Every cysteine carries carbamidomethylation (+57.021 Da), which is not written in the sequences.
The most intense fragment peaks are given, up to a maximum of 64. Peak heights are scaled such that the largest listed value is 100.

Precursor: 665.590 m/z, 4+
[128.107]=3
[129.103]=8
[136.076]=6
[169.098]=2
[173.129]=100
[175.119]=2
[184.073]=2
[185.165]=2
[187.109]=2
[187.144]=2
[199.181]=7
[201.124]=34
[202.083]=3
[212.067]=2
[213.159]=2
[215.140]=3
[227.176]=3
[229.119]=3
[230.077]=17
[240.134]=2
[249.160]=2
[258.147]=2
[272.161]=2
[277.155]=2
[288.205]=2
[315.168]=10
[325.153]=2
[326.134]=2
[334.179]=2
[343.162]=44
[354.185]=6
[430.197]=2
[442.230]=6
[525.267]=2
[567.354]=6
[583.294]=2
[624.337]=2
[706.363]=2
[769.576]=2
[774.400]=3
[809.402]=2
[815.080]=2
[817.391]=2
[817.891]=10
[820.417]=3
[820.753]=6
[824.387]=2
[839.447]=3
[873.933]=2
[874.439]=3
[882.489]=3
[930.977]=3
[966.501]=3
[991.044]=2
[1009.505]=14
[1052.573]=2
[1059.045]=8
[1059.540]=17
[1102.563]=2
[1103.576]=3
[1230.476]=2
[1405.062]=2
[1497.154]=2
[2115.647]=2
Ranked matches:
1. TVNDIVSALLNAEDEKREEEKEK	very likely
Modifications: none
Bond coverage: 7 of 22
Source protein: Baculoviral IAP repeat-containing protein 2 (BIRC2, Q13490)
Position in protein: 426-448
Precursor neutral mass: 2658.331 Da
Annotation: y1-H2O 129.103, int. VS-H2O 169.098, a2 173.129, int. IV-CO 185.165, int. VS 187.109, int. LL-CO 199.181, b2 201.124, int. ND-CO 202.083, int. IV 213.159, int. LL 227.176, int. DI 229.119, int. ND 230.077, y2-H2O 258.147, int. SAL 272.161, b3 315.168, int. NDI 343.162, b4 430.197, int. VNDI 442.230, b5-H2O 525.267, b6-H2O 624.337, y18^3 706.363, y13^2 817.391, y21^3 820.417, y21^3+i 820.753, y14^2 873.933, y14^2+i 874.439, y17^2 1009.505, y18^2 1059.045, y18^2+i 1059.540

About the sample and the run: The sample is from Homo sapiens. Enzymatic digestion was performed using trypsin. MS/MS fragmentation: HCD.